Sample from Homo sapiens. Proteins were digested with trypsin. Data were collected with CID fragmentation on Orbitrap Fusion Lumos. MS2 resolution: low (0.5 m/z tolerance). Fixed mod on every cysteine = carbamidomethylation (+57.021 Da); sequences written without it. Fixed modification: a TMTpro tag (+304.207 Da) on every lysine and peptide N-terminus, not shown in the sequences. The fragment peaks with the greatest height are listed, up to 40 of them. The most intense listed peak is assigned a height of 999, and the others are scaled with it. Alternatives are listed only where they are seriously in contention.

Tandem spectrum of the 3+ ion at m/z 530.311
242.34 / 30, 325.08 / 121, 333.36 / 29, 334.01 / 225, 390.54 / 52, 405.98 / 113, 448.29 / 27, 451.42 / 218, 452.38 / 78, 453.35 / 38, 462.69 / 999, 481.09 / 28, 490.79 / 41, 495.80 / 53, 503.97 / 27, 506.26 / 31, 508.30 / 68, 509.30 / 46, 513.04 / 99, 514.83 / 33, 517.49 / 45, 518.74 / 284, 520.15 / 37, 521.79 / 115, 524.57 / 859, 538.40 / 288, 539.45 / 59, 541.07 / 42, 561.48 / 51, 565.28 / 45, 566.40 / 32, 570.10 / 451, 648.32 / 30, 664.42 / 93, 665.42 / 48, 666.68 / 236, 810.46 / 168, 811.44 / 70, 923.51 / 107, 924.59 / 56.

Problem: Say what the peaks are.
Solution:
* 451.42 = y1
* 538.40 = y2
* 334.01 = y3^2
* 810.46 = b4
* 405.98 = b4^2
* 923.51 = b5
* 462.69 = b5^2
* 570.10 = b7^2
* 517.49 = b6-H2O^2
* 524.57 = p-H2O^3
* 452.38 = y1 isotope
* 539.45 = y2 isotope
* 811.44 = b4 isotope

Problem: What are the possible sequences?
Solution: VQDYIQSK, high

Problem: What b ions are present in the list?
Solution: b4, b5 and b7.

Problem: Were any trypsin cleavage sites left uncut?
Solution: Missed cleavages: none.

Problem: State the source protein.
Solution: 6-phosphofructo-2-kinase/fructose-2,6-bisphosphatase 2 (PFKFB2, O60825), residues 230 to 237.

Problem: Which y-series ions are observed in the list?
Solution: y1, y2 and y3.